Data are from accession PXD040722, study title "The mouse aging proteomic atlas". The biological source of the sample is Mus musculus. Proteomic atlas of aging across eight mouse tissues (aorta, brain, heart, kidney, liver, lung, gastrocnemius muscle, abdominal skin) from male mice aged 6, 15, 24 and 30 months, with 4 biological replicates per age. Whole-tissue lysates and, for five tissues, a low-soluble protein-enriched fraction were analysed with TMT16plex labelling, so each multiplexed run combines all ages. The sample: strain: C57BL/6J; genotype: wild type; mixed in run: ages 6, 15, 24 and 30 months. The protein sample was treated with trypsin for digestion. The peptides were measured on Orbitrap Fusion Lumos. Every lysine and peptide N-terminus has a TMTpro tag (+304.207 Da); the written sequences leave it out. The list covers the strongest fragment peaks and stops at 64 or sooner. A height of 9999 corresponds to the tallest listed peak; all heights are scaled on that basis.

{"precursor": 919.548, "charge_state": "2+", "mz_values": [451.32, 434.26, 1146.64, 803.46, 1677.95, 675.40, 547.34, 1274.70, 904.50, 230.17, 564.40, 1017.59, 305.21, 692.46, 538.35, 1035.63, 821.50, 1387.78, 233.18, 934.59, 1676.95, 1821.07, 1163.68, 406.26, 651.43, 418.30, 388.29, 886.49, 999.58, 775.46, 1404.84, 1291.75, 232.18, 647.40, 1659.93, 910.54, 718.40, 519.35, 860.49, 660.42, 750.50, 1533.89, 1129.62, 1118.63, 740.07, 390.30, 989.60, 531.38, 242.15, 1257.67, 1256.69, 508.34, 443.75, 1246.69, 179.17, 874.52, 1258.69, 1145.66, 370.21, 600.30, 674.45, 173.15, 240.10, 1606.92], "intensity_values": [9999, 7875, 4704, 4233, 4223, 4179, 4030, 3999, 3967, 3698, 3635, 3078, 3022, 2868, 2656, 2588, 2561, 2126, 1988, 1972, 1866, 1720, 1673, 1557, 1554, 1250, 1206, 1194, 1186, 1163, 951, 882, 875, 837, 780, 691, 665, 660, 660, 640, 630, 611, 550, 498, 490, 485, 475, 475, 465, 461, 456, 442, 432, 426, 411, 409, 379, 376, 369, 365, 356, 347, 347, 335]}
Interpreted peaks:
  451.32 y(1) +K
  564.40 y(2) +L
  692.46 y(3) +Q
  821.50 y(4) +E
  934.59 y(5) +L
  1035.63 y(6) +T
  1291.75 y(8) +QQ
  1404.84 y(9) +L
  434.26 b(1) +E
  547.34 b(2) +L
  675.40 b(3) +Q
  803.46 b(4) +Q
  904.50 b(5) +T
  1017.59 b(6) +L
  1146.64 b(7) +E
  1274.70 b(8) +Q
  1387.78 b(9) +L
  674.45 y(3)-H2O
  886.49 b(5)-H2O
  999.58 b(6)-H2O
  1129.62 b(7)-NH3
  1256.69 b(8)-H2O
  1257.67 b(8)-NH3
  406.26 a(1)
  519.35 a(2)
  647.40 a(3)
  775.46 a(4)
  989.60 a(6)
  1118.63 a(7)
  1246.69 a(8)
  910.54 precursor-H2O 2+
  242.15 int. LQ
  370.21 int. LQQ
  305.21 cleaved tag
Candidate sequences:
* ELQQTLEQLK 99%
Modifications: only the fixed ones
Chemical formula: C69[13C]14H142N16[15N]4O25
Monoisotopic mass: 1837.0806 Da
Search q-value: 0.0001
From protein: Nuclear mitotic apparatus protein 1 (Numa1, E9Q7G0)
Location: 1069-1078
Order taken from the database: none